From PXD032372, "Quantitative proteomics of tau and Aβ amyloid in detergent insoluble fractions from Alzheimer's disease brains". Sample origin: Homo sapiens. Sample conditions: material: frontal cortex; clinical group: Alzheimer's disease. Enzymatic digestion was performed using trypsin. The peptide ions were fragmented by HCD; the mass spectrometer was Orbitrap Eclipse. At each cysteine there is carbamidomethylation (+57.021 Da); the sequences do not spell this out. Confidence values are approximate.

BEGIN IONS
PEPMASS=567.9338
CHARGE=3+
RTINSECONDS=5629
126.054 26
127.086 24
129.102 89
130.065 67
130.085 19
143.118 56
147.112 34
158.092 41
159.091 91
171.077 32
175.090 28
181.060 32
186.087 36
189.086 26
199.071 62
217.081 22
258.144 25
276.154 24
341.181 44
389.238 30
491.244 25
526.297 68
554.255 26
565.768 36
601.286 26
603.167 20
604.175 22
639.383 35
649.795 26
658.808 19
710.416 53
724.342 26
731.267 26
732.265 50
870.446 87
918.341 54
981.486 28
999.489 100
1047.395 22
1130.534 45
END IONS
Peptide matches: {"ESGLNAMECALHLEK": "99%"}
Mods: only the fixed ones
Chemical formula: C70H116N20O25S2
Cleavages seen: 11 of 14
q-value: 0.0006
Protein's organism: Homo sapiens
Residues the ladder does not order: E1-S2, G3-N5
Fragment assignments:
- 129.102: y1-H2O
- 130.085: y1-NH3
- 147.112: y1
- 158.092: internal-NA-CO
- 186.087: internal-NA
- 189.086: a2
- 199.071: b2-H2O
- 217.081: b2
- 258.144: y2-H2O
- 276.154: y2
- 389.238: y3
- 491.244: y8-H2O²⁺
- 526.297: y4
- 554.255: b6-H2O
- 565.768: y9²⁺
- 601.286: y10²⁺
- 639.383: y5
- 649.795: y11-NH3²⁺
- 710.416: y6
- 870.446: y7
- 981.486: y8-H2O
- 999.489: y8
- 1130.534: y9